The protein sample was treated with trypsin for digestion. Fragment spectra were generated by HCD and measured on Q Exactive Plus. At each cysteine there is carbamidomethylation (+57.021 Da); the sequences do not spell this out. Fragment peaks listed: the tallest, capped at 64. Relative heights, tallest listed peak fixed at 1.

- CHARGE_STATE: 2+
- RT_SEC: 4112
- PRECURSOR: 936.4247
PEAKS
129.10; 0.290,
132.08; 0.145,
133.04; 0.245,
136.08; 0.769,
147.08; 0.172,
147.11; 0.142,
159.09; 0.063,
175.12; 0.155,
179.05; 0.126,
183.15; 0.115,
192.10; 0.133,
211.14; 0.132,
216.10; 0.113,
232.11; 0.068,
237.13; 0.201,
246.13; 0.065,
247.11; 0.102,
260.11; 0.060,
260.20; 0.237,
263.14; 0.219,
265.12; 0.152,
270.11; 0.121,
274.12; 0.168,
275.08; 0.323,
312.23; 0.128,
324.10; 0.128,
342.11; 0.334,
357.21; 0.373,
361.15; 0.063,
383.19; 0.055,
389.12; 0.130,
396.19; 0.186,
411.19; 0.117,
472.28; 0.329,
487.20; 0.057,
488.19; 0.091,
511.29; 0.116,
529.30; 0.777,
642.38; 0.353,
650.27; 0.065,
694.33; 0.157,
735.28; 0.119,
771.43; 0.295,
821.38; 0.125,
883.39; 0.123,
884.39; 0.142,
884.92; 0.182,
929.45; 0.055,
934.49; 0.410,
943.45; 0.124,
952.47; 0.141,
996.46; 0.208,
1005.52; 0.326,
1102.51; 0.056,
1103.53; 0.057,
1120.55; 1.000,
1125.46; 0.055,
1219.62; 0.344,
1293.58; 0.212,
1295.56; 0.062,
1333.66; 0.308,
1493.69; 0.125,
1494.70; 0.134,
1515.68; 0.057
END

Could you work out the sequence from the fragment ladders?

Precursor m/z = 936.4247, charge = 2+, neutral mass = 1870.835 Da.

The y ladder begins at 19.018 (water plus a proton) and is read from the C-terminus:
y1 147.11: +128.09 = K
y2 260.20: +113.09 = L/I
y4 472.28: +212.08 = tentatively D + P, order unknown
y5 529.30: +57.02 = G
y6 642.38: +113.08 = L/I
y7 771.43: +129.05 = E
y8 934.49: +163.06 = Y
y9 1005.52: +71.03 = A
y10 1120.55: +115.03 = D
y11 1219.62: +99.07 = V
y12 1333.66: +114.04 = N
y13 1493.69: +160.03 = C(+57.02)
MH+ exceeds the last y ion by 378.15, corresponding to an open gap

Together the steps give [gap 378.15]CNVDAYELG[gap 212.08]LK, with each open stretch written as its mass. Read L as L or I.

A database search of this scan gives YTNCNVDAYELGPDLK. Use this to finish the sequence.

The gap of 378.15 is YTN, calculated 378.154.
The gap of 212.08 is PD, calculated 212.080.
Its calculated mass is 1870.841 Da, and the precursor gives 1870.835.

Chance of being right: 99%
Peak identities:
- y1, 147.11
- y2, 260.20
- y4, 472.28
- y5, 529.30
- y6, 642.38
- y7, 771.43
- y8, 934.49
- y9, 1005.52
- y10, 1120.55
- y11, 1219.62
- y12, 1333.66
- y13, 1493.69
- b2, 265.12
- y1-H2O, 129.10
- y3-H2O, 357.21
- y5-H2O, 511.29
- y10-NH3, 1103.53
- b2-H2O, 247.11
- b3-H2O, 361.15
- b6-NH3, 735.28
- a2, 237.13
- internal TN, 216.10
- internal GPD, 270.11
- internal NC, 275.08
- internal LGPD, 383.19
- internal NCN, 389.12
- internal NCNV, 488.19
- immonium C(cam), 133.04
- immonium Y, 136.08
- y13 13C, 1494.70